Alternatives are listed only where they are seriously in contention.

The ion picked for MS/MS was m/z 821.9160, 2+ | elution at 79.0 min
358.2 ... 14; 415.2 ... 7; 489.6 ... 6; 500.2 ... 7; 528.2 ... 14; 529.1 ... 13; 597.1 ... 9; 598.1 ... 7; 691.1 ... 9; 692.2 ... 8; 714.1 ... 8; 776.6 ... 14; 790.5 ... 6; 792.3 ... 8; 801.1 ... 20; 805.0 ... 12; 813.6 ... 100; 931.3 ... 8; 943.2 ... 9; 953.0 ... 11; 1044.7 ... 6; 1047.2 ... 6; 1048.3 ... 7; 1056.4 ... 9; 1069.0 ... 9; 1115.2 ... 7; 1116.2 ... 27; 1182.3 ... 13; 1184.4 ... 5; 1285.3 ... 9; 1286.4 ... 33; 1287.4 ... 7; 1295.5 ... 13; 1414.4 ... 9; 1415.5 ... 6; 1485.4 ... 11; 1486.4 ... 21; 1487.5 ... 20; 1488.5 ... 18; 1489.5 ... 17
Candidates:
* [TMT6plex]-QGIYC[Carbamidomethyl]C[Carbamidomethyl]GLLSSR | probable, 90%
PTMs: a TMT 6/10/11-plex tag on the N-terminus, carbamidomethylation on C5 and carbamidomethylation on C6
Precursor mass error: +0.3 ppm
Share of listed intensity explained: 32%
Bonds covered: 5 of 11
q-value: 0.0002
Protein match: PiggyBac transposable element-derived protein 5 (Pgbd5, D3YZI9)
Organism: Mus musculus
Neutral mass: 1641.817 Da
Residues whose order the peaks leave open: C6-R12
Identified fragments:
358.2 ... 14 b1; 415.2 ... 7 b2; 489.6 ... 6 n/a; 500.2 ... 7 a3; 528.2 ... 14 b3; 529.1 ... 13 n/a; 597.1 ... 9 n/a; 598.1 ... 7 n/a; 691.1 ... 9 b4; 692.2 ... 8 n/a; 714.1 ... 8 n/a; 776.6 ... 14 n/a; 790.5 ... 6 n/a; 792.3 ... 8 y7; 801.1 ... 20 n/a; 805.0 ... 12 n/a; 813.6 ... 100 prec-NH3++; 931.3 ... 8 n/a; 943.2 ... 9 n/a; 953.0 ... 11 n/a; 1044.7 ... 6 n/a; 1047.2 ... 6 n/a; 1048.3 ... 7 n/a; 1056.4 ... 9 n/a; 1069.0 ... 9 n/a; 1115.2 ... 7 y9; 1116.2 ... 27 n/a; 1182.3 ... 13 n/a; 1184.4 ... 5 n/a; 1285.3 ... 9 y11; 1286.4 ... 33 n/a; 1287.4 ... 7 n/a; 1295.5 ... 13 n/a; 1414.4 ... 9 n/a; 1415.5 ... 6 n/a; 1485.4 ... 11 n/a; 1486.4 ... 21 n/a; 1487.5 ... 20 n/a; 1488.5 ... 18 n/a; 1489.5 ... 17 n/a

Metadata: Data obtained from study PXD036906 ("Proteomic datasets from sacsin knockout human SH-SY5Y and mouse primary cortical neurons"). The sample was prepared from Mus musculus. Proteolysis: trypsin. Peptide fragmentation: CID. Expect fragment mass errors of up to 0.5 m/z.